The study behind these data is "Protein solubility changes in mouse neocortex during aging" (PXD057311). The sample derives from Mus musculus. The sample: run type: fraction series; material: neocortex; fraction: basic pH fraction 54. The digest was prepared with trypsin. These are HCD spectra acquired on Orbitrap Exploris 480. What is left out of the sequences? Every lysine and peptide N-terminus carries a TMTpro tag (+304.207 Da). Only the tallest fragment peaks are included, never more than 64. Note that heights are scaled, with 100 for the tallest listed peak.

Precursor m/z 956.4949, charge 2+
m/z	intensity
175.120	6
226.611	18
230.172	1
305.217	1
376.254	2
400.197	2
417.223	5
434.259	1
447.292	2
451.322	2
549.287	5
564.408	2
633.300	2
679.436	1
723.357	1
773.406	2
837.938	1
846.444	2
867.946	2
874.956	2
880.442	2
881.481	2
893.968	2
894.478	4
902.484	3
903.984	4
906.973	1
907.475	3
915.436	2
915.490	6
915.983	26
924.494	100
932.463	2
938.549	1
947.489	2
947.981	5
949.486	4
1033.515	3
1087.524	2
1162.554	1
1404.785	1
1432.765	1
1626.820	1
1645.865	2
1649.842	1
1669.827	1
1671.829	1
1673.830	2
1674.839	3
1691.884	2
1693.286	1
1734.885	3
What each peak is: 175.120 [y1 +R]; 417.223 [y3 +NQ]; 633.300 [y5 +SE]; 932.463 [y7 +WL]; 1033.515 [y8 +T]; 1162.554 [y9 +E]; 376.254 [b1 +A]; 447.292 [b2 +A]; 400.197 [y3-NH3]; 915.436 [y7-NH3]; 924.494 [prec-CH4SO++]; 947.489 [prec-H2O++]; 947.981 [prec-NH3++]; 305.217 [intact tag]
Peptide candidates:
  AAM(+15.99)RETWLSENQR	highly likely, 90%
Mods: oxidation on M3 | Elemental formula: C74[13C]7H131N23[15N]2O26S | Mass error: +8.3 ppm | Backbone bonds with an ion: 8 of 12 | Neutral mass: 1910.975 Da